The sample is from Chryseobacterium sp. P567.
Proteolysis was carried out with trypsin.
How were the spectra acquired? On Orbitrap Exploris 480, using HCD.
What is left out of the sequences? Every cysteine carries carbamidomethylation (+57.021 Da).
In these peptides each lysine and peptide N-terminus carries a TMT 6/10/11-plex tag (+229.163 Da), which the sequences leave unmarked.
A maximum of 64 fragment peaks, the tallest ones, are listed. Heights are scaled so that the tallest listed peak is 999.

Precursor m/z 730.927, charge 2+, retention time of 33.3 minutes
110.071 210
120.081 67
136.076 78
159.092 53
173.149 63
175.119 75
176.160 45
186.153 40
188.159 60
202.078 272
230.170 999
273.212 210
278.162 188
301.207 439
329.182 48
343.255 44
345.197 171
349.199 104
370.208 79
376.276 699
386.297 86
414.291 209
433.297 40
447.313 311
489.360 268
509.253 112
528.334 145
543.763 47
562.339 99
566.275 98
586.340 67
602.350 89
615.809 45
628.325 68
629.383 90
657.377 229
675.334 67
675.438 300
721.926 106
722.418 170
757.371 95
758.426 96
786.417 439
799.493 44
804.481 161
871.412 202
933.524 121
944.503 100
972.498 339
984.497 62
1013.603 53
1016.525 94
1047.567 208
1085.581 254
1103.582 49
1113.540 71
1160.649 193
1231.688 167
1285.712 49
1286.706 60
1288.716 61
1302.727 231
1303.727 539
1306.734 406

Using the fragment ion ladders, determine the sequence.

Converting the precursor at m/z 730.927 (2+) to neutral mass gives 1459.839 Da.

The y series is read from the C-terminus and starts from water plus a proton (19.018):
y1 376.276: +357.258 = K(+229.16)
y2 489.360: +113.084 = L/I
y3 675.438: +186.078 = W
y4 804.481: +129.043 = E
y5 933.524: +129.043 = E
y6 1047.567: +114.043 = N
y7 1160.649: +113.082 = L/I
Beyond the last y ion, up to the whole peptide (MH+): 300.20 = A with the terminal +229.16

Here is the b series, read from the N-terminus and starting from a proton (1.007):
b1 301.207: +300.200 = A with the terminal +229.16
b2 414.291: +113.084 = L/I
b3 528.334: +114.043 = N
b4 657.377: +129.043 = E
b5 786.417: +129.040 = E
b6 972.498: +186.081 = W
b7 1085.581: +113.083 = L/I
What remains between the final b ion and the whole peptide (MH+, less water)? 357.26 = K(+229.16)

The matching peptide is ALNEEWIK; 1459.844 Da is its calculated mass. The mass differences alone cannot distinguish L from I.

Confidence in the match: 99%
Peak identities: 376.28 is y1+; 489.36 is y2+; 675.44 is y3+; 804.48 is y4+; 933.52 is y5+; 1047.57 is y6+; 1160.65 is y7+; 301.21 is b1+; 414.29 is b2+; 528.33 is b3+; 657.38 is b4+; 786.42 is b5+; 972.50 is b6+; 1085.58 is b7+; 273.21 is a1+; 386.30 is a2+; 629.38 is a4+; 758.43 is a5+; 944.50 is a6+; 721.93 is prec-H2O++; 722.42 is prec-NH3++; 159.09 is imm. W; 230.17 is intact tag